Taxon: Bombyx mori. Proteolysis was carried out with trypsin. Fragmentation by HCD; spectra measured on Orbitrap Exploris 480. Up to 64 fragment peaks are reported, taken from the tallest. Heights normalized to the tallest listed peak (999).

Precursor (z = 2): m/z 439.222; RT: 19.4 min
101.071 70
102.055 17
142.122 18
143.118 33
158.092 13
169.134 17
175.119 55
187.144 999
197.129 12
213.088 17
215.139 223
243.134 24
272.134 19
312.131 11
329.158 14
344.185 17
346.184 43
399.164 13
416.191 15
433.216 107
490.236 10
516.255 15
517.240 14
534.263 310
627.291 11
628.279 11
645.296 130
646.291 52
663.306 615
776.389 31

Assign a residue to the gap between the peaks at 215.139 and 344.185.
The spacing of 129.046 matches glutamate (E), whose residue mass is 129.043.

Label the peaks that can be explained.
m/z 102.055: Imm-E
m/z 158.092: y1-NH3
m/z 175.119: y1
m/z 187.144: a2
m/z 197.129: b2-H2O
m/z 215.139: b2
m/z 243.134: int(LE)
m/z 272.134: y2-NH3
m/z 329.158: y3-NH3
m/z 344.185: b3
m/z 346.184: y3
m/z 416.191: y4-NH3
m/z 433.216: y4
m/z 516.255: y5-H2O
m/z 517.240: y5-NH3
m/z 534.263: y5
m/z 645.296: y6-H2O
m/z 663.306: y6
m/z 776.389: y7

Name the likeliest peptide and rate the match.
TLETSGNR
Assignment confidence: high

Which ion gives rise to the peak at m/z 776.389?
Ion y7 is the peak at m/z 776.389: the last 7 residues (LETSGNR), charge 1+.